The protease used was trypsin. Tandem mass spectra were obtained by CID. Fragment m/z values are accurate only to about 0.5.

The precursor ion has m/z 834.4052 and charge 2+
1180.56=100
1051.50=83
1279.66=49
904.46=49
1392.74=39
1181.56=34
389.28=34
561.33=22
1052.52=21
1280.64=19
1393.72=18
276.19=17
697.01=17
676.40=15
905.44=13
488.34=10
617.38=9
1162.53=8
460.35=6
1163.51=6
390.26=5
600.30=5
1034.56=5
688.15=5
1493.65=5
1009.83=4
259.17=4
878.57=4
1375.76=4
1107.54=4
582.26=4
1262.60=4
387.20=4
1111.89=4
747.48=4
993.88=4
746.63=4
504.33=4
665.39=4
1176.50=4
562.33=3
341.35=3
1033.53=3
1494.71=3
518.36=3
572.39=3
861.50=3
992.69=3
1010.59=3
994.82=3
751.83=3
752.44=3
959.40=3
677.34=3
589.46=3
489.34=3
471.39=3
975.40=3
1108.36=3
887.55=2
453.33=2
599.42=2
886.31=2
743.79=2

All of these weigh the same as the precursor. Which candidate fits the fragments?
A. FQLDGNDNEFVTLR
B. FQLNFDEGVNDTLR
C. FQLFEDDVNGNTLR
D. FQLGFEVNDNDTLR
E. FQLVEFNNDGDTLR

E
Matched b and y fragment ions: 15 for A, 7 for B, 10 for C, 7 for D and 17 for E.

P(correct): 99%
Explained peaks:
504.33,y4
561.33,y5
676.40,y6
904.46,y8
1051.50,y9
1180.56,y10
1279.66,y11
1392.74,y12
697.01,y12 2+
276.19,b2
488.34,b4
617.38,b5
878.57,b7
1107.54,b9
1493.65,b13
1033.53,y9-H2O
1034.56,y9-NH3
1162.53,y10-H2O
1375.76,y12-NH3
259.17,b2-NH3
471.39,b4-NH3
599.42,b5-H2O
600.30,b5-NH3
747.48,b6-NH3
861.50,b7-NH3
460.35,a4
589.46,a5
389.28,y3 or b3
489.34,b4 isotope
562.33,y5 isotope
677.34,y6 isotope
905.44,y8 isotope
1052.52,y9 isotope
1108.36,b9 isotope
1181.56,y10 isotope
1280.64,y11 isotope
1393.72,y12 isotope
1494.71,b13 isotope